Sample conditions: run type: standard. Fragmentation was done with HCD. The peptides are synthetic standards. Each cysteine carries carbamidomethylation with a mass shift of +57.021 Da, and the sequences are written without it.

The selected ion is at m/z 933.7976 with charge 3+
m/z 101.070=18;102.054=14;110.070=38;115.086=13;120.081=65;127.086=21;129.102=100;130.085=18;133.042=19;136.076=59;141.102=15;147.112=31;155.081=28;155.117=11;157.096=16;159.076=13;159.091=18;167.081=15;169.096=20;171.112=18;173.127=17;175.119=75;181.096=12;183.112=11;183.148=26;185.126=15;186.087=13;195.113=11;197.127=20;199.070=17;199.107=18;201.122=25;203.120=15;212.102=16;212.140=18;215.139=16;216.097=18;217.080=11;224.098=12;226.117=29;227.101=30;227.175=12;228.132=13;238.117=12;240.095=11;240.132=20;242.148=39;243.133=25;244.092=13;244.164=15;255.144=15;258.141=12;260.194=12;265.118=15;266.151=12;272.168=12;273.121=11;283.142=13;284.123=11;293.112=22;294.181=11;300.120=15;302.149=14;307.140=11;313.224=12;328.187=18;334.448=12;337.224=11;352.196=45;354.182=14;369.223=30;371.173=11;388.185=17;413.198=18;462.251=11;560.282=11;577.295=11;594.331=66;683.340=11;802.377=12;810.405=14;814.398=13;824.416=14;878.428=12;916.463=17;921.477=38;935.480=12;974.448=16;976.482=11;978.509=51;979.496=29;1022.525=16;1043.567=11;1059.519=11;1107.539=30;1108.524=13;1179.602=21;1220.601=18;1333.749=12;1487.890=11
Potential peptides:
  ESSAKSGQFSQSLELLEGPTEPQPPR, 90%
Formula: C120H191N33O44; Calculated monoisotopic mass: 2798.3723 Da; Precursor error: -0.5 ppm; Intensity explained: 28%; Backbone bonds with an ion: 10 of 25; Neutral mass: 2798.371 Da; Order not shown by the fragments: E1-S2, S3-Q8, F9-L16, T20-E21, P22-Q23
Fragment assignments: y1 (175.12) | y5 (594.33) | F immonium (120.08) | y9 (978.51) | y3-NH3 (352.20) | y8 (921.48) | y10 (1107.54) | y3 (369.22) | b19-H2O++ (979.50) | Q immonium (101.07) | b8++ (388.19) | b2-H2O (199.07) | y2-NH3 (255.14) | y7 (824.42) | a1 (102.05) | y2 (272.17) | b2 (217.08) | internal EGP (284.12)